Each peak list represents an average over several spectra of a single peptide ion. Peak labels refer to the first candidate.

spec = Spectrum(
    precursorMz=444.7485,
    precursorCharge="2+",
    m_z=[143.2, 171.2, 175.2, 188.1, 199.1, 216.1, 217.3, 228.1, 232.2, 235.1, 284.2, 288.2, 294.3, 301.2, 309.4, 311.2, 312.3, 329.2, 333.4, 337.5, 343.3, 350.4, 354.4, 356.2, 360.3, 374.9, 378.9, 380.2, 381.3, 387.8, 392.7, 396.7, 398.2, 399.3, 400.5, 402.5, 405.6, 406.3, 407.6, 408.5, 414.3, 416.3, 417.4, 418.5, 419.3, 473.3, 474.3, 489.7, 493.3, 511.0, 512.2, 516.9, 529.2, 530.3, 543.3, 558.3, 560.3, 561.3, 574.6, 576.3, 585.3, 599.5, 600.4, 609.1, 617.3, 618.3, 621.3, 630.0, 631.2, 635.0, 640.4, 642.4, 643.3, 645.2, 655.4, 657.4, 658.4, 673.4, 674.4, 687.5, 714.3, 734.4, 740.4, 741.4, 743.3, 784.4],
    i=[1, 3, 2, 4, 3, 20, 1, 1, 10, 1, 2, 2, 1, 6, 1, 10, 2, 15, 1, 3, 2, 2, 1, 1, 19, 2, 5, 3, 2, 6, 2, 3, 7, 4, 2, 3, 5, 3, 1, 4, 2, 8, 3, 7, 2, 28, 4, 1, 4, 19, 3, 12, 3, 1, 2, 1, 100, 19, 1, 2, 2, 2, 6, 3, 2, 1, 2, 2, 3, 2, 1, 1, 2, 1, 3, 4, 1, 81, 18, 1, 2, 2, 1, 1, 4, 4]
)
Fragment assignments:
y1 +R	175.2
y2 +G	232.2
y3 +Q	360.3
y4 +L	473.3
y5 +S	560.3
y6 +L	673.4
b2 +NT	216.1
b3 +L	329.2
b4 +S	416.3
b6 +LQ	657.4
y6-H2O	655.4
b2-NH3	199.1
b3-H2O	311.2
b4-H2O	398.2
a2	188.1
a3	301.2
y4 M+1	474.3
y5 M+1	561.3
b6 M+1	658.4
y6 M+1	674.4
Possible peptides:
#1 NTLSLQGR - 99%
Modifications: none
Monoisotopic mass: 887.4825 Da
Protein's organism: Escherichia coli
Order not shown by the fragments: N1-T2

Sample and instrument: Biological source: Escherichia coli. Fragmentation was done with CID. The fragment scans are low resolution (about ±0.5 m/z).